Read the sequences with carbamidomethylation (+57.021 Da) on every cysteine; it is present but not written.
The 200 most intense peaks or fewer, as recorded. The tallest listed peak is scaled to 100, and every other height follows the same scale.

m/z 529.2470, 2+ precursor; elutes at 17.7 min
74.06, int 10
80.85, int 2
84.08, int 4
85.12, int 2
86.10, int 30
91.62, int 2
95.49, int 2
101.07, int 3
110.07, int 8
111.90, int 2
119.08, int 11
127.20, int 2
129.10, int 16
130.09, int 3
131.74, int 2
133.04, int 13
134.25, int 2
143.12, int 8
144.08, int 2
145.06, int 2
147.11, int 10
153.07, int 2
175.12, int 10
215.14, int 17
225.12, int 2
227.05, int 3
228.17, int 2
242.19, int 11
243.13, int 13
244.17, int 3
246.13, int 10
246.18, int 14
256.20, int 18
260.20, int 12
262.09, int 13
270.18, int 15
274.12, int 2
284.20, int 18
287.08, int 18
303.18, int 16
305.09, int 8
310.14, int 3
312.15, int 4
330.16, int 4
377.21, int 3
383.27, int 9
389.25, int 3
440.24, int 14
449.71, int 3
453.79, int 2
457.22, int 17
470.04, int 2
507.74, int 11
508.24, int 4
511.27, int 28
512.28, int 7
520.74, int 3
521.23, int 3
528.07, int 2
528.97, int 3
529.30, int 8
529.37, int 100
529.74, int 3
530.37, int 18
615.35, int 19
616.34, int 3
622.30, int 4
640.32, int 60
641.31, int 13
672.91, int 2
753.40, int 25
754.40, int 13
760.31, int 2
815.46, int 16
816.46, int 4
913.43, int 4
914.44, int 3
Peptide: [Carbamyl]-TCIEAHQR, 99%
Chemical formula: C41H68N16O15S | Calculated mass: 1056.4771 Da | Error: +2.2 ppm | Share of listed intensity explained: 46% | Protein match: E3 ubiquitin-protein ligase TRIM33 (TRIM33, Q9UPN9) | Protein positions: 240-247 | Observed mass: 1056.479 Da | Order taken from the database: none
Peak labels:
640.32,y5
86.10,L/I immonium
511.27,y4
753.40,y6
287.08,b2-H2O
215.14,int(IE-CO)
457.22,y7^2+
303.18,y2
440.24,y3
641.31,y5 isotope
133.04,C(cam) immonium
754.40,y6 isotope
243.13,int(IE)
175.12,y1
246.13,int(CI-CO)
74.06,T immonium
110.07,H immonium
305.09,b2
512.28,y4 isotope
622.30,y5-H2O
913.43,y7
377.21,y6^2+
914.44,y7 isotope
101.07,Q immonium
145.06,b1
274.12,int(CI)

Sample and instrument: Sample: Homo sapiens. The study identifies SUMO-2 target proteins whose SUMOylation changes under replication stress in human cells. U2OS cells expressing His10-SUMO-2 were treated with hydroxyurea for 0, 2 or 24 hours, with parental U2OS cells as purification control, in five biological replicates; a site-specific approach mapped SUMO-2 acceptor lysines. Recorded for this sample: strain: U2OS; treatment: untreated; time: 0 h; extract: His10-SUMO-2 conjugate purification (denaturing). Protease used: trypsin. The experiment used HCD for fragmentation.